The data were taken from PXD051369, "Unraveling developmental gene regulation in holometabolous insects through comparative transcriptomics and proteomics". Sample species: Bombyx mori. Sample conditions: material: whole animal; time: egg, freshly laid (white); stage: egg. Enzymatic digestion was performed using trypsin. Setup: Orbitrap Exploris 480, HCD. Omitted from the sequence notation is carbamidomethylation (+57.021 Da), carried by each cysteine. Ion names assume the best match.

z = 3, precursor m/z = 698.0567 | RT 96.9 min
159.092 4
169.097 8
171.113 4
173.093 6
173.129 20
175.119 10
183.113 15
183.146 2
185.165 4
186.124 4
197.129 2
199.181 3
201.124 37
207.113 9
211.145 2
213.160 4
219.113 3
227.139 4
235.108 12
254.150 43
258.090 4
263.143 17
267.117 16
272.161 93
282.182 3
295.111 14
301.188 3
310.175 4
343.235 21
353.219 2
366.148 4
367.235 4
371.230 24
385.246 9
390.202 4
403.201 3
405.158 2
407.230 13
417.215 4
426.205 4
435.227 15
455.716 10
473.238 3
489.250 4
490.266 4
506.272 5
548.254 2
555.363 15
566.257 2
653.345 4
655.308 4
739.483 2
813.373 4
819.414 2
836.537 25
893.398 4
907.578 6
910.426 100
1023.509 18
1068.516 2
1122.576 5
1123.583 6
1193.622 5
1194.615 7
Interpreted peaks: b2-NH3 = 169.097 | y1 = 175.119 | b2 = 186.124 | y5 = 555.363 | y7 = 739.483 | y8 = 836.537 | y9 = 907.578 | b10-H2O = 1068.516
Shortlist:
* GKNPPTNFETVAPAIPVLAR (90%)
PTMs: none
Mass error: +0.3 ppm
Probable co-eluting peptide: VTAVIPCFPYAR (2+, m/z 697.37): b2 = 201.124 | b3 = 272.161 | b4 = 371.230 | y4 = 506.272 | y5 = 653.345 | y6 = 813.373 | y7 = 910.426 | y8 = 1023.509 | y9 = 1122.576 | y10 = 1193.622